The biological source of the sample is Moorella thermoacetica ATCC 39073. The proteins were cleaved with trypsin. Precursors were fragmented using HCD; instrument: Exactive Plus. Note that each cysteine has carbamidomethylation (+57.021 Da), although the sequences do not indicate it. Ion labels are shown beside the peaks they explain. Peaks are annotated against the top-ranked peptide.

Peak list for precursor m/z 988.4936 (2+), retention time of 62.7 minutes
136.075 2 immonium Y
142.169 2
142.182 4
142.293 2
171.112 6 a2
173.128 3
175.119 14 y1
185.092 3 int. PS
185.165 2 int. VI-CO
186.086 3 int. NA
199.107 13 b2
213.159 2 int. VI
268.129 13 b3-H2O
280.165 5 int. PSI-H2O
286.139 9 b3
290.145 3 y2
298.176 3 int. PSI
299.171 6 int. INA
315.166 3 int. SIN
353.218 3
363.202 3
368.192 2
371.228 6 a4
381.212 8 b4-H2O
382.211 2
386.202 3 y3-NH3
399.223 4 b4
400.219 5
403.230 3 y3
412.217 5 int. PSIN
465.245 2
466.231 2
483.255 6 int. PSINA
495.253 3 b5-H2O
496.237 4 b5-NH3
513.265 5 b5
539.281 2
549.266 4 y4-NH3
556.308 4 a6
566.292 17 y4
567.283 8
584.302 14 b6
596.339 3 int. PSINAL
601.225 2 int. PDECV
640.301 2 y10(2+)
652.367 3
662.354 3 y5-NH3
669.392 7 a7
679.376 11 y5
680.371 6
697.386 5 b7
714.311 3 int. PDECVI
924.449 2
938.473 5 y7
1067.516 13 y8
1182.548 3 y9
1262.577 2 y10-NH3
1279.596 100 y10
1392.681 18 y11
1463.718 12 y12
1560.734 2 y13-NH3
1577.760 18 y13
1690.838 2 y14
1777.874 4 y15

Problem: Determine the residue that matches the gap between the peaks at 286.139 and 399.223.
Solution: For a gap of 113.084, the match is leucine or isoleucine (L/I), with residue mass 113.084.

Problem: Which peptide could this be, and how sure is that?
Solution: TPSINALPDECVIYIDR (prob. 99%)

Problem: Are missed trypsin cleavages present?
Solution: No missed sites.

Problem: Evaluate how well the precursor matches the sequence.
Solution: +0.3 ppm, based on a calculated m/z of 988.4933.

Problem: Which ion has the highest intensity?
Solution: Ion: y10. m/z: 1279.596. Corresponds to the last 10 residues (PDECVIYIDR), charge 1+.